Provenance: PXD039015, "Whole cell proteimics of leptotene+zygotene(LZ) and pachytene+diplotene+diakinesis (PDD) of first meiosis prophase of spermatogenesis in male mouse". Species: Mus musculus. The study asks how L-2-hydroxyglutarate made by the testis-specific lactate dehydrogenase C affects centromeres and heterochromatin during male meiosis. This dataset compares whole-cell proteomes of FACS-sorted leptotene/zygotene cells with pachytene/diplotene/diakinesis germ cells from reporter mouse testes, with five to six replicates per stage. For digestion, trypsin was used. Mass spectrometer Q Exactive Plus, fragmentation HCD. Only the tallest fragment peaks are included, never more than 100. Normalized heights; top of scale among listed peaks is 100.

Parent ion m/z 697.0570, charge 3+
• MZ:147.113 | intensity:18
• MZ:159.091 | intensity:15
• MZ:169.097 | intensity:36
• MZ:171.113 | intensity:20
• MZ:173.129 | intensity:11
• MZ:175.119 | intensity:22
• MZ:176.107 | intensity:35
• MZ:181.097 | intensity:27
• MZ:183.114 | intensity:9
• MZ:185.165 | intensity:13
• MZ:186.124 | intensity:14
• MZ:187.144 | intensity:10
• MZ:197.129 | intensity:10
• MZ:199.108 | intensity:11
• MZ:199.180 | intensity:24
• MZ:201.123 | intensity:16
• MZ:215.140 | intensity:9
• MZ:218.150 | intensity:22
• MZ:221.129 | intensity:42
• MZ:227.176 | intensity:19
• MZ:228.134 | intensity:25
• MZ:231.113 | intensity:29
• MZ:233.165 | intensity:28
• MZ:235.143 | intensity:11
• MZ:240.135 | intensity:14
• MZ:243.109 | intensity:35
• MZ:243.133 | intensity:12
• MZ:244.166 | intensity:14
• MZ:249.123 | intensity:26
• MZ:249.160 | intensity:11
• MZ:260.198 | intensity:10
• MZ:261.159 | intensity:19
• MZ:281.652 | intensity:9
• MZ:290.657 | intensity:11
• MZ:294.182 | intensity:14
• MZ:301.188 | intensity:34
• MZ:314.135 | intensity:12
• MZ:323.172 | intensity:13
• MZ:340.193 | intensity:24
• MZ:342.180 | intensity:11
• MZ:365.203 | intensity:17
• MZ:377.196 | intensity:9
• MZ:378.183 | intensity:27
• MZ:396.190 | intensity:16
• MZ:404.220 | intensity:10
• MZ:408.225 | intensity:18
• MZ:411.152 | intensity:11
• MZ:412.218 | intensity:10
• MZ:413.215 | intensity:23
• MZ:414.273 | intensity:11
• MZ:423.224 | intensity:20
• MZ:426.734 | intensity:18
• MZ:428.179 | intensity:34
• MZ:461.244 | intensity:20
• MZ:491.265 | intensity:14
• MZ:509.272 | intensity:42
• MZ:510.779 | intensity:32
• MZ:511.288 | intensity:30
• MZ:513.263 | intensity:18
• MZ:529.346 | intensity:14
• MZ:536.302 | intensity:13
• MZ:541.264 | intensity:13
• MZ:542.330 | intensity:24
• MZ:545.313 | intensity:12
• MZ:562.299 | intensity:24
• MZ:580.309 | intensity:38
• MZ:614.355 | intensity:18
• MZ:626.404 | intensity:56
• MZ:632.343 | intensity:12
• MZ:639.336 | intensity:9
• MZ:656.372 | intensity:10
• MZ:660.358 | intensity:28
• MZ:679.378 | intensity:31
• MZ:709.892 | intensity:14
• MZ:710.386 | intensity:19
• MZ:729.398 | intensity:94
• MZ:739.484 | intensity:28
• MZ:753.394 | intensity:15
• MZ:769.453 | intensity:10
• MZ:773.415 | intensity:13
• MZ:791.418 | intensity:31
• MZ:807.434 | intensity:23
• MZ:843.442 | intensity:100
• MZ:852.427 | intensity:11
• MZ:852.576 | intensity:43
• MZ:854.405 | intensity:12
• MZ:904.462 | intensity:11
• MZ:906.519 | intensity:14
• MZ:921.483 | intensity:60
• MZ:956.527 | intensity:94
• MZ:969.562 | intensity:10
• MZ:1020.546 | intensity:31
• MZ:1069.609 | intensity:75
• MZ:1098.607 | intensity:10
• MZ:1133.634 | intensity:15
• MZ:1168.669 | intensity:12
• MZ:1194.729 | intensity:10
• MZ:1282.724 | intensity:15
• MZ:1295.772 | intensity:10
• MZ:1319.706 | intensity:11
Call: PAPAATAVQNVLINPSMIGPK
Chance of being right: 99%
Theoretical neutral mass: 2088.1401 Da
Mass error: +4.3 ppm
Explained intensity: 42%
Order not shown by the fragments: P1-A2, P3-A5
Annotated peaks:
147.113: y1
169.097: b2
240.135: APA internal
244.166: y2
301.188: y3
342.180: VQN internal
365.203: y7^2+
408.225: b5
412.218: INPS internal
413.215: y8-H2O^2+
414.273: y4
491.265: b6-H2O
509.272: b6
511.288: PAATAV internal
545.313: y5
562.299: b7-H2O
580.309: b7
632.343: y6
679.378: b8
729.398: y7
807.434: b9
843.442: y8
904.462: b10-NH3
921.483: b10
956.527: y9
1020.546: b11
1069.609: y10
1133.634: b12
1168.669: y11
1282.724: y12